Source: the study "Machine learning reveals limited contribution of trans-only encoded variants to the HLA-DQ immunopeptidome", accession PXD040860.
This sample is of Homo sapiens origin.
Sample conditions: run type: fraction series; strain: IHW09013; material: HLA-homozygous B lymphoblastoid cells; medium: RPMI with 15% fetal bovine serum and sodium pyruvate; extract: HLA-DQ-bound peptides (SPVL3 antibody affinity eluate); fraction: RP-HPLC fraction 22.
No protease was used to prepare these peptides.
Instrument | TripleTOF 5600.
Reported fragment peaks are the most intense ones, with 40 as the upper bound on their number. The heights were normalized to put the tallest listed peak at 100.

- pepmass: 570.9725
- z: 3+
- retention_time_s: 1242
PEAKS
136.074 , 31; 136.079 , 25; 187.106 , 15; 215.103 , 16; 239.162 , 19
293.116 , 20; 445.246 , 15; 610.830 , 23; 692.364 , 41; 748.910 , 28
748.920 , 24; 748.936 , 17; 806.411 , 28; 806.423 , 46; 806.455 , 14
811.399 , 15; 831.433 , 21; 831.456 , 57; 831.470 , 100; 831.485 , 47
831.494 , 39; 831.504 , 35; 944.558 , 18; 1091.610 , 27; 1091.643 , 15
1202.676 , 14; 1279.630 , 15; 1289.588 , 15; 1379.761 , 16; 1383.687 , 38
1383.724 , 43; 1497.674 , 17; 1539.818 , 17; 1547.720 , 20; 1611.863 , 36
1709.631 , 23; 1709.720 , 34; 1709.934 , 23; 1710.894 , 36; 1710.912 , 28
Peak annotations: 831.470: y7, 944.558: y8 +L, 1091.610: y9 +F, 610.830: y10^2+ +E, 1383.724: y11 +Y, 692.364: y11^2+, 748.910: y12^2+ +I, 1611.863: y13 +D, 806.423: y13^2+, 215.103: b2 +VD, 1202.676: y10-H2O, 187.106: a2, 1710.912: precursor, 445.246: internal FLPS, 136.074: Y immonium
ID: VDIYEFLPSKRKTD 0.99
PTMs: none; Formula: C78H123N19O24; Bond coverage: 7 of 13